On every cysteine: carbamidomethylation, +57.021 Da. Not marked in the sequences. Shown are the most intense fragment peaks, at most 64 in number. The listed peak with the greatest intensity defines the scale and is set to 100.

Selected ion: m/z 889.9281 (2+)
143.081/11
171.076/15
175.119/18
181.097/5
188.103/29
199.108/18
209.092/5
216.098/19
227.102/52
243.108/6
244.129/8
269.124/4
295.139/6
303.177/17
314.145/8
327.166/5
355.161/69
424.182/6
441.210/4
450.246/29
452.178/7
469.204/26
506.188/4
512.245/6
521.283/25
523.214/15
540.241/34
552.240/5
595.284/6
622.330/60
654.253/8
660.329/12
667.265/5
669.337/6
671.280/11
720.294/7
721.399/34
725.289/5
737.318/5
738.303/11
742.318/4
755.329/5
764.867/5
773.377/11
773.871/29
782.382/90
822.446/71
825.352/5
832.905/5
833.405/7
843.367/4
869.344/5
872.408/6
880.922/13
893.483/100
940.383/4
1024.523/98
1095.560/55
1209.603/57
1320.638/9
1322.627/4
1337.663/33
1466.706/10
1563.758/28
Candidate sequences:
  NTPEQNAMATVTAFQR 0.99
Formula: C74H119N23O26S
Explained intensity: 90%
Backbone bonds with an ion: 15 of 15
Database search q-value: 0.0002
Organism: Porites lobata
Ions assigned: y1 175.12, y2 303.18, y3 450.25, y4 521.28, y5 622.33, y6 721.40, y7 822.45, y8 893.48, y9 1024.52, y10 1095.56, y11 1209.60, y12 1337.66, y12^2 669.34, y13 1466.71, y14 1563.76, y14^2 782.38, y15^2 832.91, b2 216.10, b7 755.33, y12-NH3 1320.64, y12-H2O^2 660.33, y14-H2O^2 773.38, y14-NH3^2 773.87, b3-H2O 295.14, b4-H2O 424.18, b5-H2O 552.24, b6-NH3 667.27, b7-H2O 737.32, b7-NH3 738.30, b8-NH3 869.34, b9-NH3 940.38, a2 188.10, precursor-H2O^2 880.92, TP-H2O internal 181.10, TP internal 199.11, PE-H2O internal 209.09, PE internal 227.10, QN internal 243.11, QNA internal 314.15, PEQ internal 355.16, PEQN internal 469.20, PEQNA internal 540.24, PEQNAM internal 671.28, y15^2 iso1 833.41

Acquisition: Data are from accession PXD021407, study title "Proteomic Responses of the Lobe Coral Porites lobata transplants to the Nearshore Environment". Origin (species): Porites lobata. Recorded for this sample: material: coral fragment; extract: host S9 post-mitochondrial protein fraction, tryptic digest. Proteolysis: trypsin. MS instrument: Q Exactive | fragmentation: HCD.